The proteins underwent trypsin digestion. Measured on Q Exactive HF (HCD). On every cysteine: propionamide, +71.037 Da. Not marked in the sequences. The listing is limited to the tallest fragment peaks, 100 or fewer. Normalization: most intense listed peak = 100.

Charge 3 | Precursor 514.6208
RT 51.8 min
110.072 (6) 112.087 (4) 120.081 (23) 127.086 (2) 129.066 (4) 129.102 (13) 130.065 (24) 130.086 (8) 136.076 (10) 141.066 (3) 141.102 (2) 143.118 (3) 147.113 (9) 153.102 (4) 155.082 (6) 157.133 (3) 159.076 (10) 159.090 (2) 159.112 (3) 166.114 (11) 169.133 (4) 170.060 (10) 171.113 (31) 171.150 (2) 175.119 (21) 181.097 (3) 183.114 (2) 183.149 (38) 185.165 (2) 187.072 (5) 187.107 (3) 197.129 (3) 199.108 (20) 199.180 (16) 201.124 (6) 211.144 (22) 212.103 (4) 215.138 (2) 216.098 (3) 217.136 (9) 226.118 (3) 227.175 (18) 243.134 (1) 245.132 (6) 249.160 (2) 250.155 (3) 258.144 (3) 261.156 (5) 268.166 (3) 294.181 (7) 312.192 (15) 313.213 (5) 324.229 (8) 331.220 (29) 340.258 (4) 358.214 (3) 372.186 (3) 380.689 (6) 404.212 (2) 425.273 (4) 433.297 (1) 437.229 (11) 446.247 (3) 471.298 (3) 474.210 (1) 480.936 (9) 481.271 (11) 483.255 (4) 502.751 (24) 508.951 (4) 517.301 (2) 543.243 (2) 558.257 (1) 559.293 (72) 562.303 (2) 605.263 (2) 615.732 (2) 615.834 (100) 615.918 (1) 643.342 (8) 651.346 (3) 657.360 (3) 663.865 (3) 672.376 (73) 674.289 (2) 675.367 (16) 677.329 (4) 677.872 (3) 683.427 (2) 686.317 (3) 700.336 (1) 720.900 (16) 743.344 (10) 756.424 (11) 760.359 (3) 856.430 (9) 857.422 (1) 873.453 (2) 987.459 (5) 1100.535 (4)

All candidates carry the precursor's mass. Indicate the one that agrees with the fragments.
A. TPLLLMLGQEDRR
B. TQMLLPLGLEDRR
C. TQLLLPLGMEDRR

Final answer: A, TPLLLMLGQEDRR.

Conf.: 0.99
Fragment assignments: imm(R-NH3) = 112.087, y2 2+ = 166.114, a2 = 171.113, y1 = 175.119, b2-H2O = 181.097, internal PL-CO = 183.149, b2 = 199.108, internal LL-CO = 199.180, internal PL = 211.144, internal LM-CO = 217.136, internal LL = 227.175, internal LM = 245.132, b3-H2O = 294.181, b3 = 312.192, internal PLL = 324.229, y2 = 331.220, internal LLL = 340.258, internal LLM = 358.214, y6 2+ = 380.689, b4 = 425.273, y7 2+ = 437.229, y3 = 446.247, internal LLLM = 471.298, y12 3+ = 480.936, y12 3+ iso1 = 481.271, y8 2+ = 502.751, y9 2+ = 559.293, y10 2+ = 615.834, y11-NH3 2+ = 663.865, y11 2+ = 672.376, b12-H2O 2+ = 675.367, y5-NH3 = 686.317, y12 2+ = 720.900, y6-NH3 = 743.344, y7-NH3 = 856.430, y7 = 873.453, y8-NH3 = 987.459